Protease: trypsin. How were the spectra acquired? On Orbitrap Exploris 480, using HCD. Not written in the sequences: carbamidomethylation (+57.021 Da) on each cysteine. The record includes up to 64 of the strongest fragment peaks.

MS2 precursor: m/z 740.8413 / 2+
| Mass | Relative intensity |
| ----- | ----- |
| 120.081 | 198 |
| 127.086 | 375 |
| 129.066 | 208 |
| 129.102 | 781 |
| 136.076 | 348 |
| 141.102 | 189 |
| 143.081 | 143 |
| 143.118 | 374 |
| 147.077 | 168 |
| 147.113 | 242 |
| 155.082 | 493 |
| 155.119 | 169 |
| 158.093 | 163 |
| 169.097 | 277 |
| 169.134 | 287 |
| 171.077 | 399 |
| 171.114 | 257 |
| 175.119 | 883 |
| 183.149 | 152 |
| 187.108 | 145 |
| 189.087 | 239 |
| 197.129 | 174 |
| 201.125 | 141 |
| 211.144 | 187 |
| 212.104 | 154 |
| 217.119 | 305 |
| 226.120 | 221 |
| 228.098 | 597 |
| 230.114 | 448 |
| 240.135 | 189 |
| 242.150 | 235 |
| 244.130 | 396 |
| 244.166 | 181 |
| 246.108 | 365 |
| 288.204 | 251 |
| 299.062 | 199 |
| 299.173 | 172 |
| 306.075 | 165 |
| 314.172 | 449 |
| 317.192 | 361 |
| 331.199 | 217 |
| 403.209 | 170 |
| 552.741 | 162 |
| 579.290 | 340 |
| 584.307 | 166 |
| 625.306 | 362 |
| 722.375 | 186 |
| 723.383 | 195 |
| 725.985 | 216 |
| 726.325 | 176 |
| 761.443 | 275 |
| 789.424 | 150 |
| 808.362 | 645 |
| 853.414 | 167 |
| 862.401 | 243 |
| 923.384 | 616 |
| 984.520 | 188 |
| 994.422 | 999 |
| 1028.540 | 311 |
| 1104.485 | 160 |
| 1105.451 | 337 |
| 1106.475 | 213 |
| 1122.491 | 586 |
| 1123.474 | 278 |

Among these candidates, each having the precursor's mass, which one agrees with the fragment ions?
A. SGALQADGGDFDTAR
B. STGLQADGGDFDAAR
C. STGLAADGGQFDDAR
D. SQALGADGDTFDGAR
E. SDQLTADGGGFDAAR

Final answer: B, STGLQADGGDFDAAR. Per candidate, the matched b and y ions number 1 for A, 9 for B, 5 for C, 1 for D and 3 for E.

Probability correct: 0.99
Fragment matches:
y1 175.119
y3 317.192
y5 579.290
y8 808.362
y9 923.384
y10 994.422
y11 1122.491
b2 189.087
b3 246.108
y1-NH3 158.093
y11-H2O 1104.485
y11-NH3 1105.451
y11-H2O++ 552.741
b2-H2O 171.077
b3-H2O 228.098
int GLQ 299.173
imm F 120.081